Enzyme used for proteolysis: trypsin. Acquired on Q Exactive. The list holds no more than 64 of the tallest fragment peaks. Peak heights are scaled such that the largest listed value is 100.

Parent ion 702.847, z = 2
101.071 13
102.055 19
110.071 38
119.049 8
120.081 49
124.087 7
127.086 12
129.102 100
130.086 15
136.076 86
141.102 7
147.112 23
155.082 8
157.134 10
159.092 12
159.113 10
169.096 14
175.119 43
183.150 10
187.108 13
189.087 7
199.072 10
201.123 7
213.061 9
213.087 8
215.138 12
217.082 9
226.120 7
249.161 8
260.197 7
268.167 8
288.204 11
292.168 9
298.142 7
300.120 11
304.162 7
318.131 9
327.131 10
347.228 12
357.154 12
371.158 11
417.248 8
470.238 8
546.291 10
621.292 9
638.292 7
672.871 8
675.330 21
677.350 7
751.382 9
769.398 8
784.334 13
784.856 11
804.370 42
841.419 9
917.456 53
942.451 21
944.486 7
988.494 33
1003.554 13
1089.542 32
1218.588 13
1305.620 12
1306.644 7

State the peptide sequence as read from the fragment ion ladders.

The precursor m/z of 702.847 at charge 2+ translates to a neutral mass of 1403.679 Da.

y series, C-terminal end first, starting from the mass of water plus a proton (19.018):
y1 175.119: +156.101 = R
y2 304.162: +129.043 = E
y3 417.248: +113.086 = L/I
y4 546.291: +129.043 = E
y5 675.330: +129.039 = E
y6 804.370: +129.040 = E
y7 917.456: +113.086 = L/I
y8 988.494: +71.038 = A
y9 1089.542: +101.048 = T
y10 1218.588: +129.046 = E
y11 1305.620: +87.032 = S
Last y ion to MH+: 99.07 = V

It matches VSETALEEEIER, which is 1403.678 Da by calculation. The mass differences alone cannot distinguish L from I.

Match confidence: 99%
Assignments:
y1	175.119
y2	304.162
y3	417.248
y4	546.291
y5	675.330
y6	804.370
y7	917.456
y8	988.494
y9	1089.542
y10	1218.588
y11	1305.620
b2	187.108
b2-H2O	169.096
b3-H2O	298.142
a2	159.113
int SET-H2O	300.120
int SET	318.131
immonium E	102.055